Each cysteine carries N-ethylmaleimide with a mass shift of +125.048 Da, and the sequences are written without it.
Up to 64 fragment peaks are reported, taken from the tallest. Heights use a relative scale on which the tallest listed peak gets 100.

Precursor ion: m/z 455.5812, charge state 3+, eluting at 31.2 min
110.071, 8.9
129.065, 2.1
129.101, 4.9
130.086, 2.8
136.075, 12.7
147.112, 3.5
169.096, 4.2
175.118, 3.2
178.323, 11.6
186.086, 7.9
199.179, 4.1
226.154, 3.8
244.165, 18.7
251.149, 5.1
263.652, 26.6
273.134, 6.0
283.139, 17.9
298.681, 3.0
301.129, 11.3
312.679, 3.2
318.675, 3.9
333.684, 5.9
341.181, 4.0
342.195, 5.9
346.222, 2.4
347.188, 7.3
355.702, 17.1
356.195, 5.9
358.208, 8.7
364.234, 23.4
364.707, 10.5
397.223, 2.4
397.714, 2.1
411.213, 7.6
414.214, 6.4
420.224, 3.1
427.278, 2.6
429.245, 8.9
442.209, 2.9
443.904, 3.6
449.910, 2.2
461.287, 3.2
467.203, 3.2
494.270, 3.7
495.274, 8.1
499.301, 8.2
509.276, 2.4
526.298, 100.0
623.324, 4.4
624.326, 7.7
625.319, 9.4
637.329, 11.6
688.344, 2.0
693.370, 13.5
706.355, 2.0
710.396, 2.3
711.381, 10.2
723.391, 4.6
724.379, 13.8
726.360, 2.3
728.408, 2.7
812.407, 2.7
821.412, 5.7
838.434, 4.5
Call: LLHYPSQPANPK
Chance of being right: 0.99
Precursor error: -2.2 ppm
Matched intensity: 69%
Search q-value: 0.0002
Source protein: BY PROTMAP: gi|472586502|gb|EMS24021.1| opioid growth factor receptor-like protein [Rhodosporidium toruloides NP11] gi|647397906|emb|CDR41317.1| RHTO0S06e00650g1_1 [Rhodosporidium toruloides] (FGENESH: predicted gene_2.27, A0A0K3C8P3)
Location: 35-46
Specificity: one end was not made by the enzyme
Stretches of unproven order: L1-H3
Annotation: 110.071 [immonium H], 129.101 [y1-H2O], 130.086 [y1-NH3], 136.075 [immonium Y], 147.112 [y1], 169.096 [int PA], 186.086 [int AN], 199.179 [a2], 226.154 [y2-H2O], 244.165 [y2], 251.149 [int LH], 263.652 [y5++], 273.134 [int HY-CO], 283.139 [int PAN], 301.129 [int HY], 312.679 [b5++], 341.181 [y3-NH3], 346.222 [b3-H2O], 347.188 [b6-H2O++], 356.195 [b6++], 358.208 [y3], 364.234 [b3], 414.214 [int LHY], 420.224 [b7++], 429.245 [y4], 449.910 [parent-NH3+++], 509.276 [y5-NH3], 526.298 [y5], 637.329 [y6-NH3], 693.370 [b6-H2O], 711.381 [b6], 821.412 [y8-NH3], 838.434 [y8]

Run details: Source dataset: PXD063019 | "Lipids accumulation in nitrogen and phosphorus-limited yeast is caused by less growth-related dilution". Species listed for the study: Yarrowia lipolytica and Rhodotorula toruloides. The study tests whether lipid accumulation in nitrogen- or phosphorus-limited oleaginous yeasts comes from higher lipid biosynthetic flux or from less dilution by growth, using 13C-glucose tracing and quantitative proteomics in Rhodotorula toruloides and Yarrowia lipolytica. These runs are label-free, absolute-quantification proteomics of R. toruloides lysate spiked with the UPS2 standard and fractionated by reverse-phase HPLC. Protein digestion was performed with trypsin. Which fragmentation method? HCD.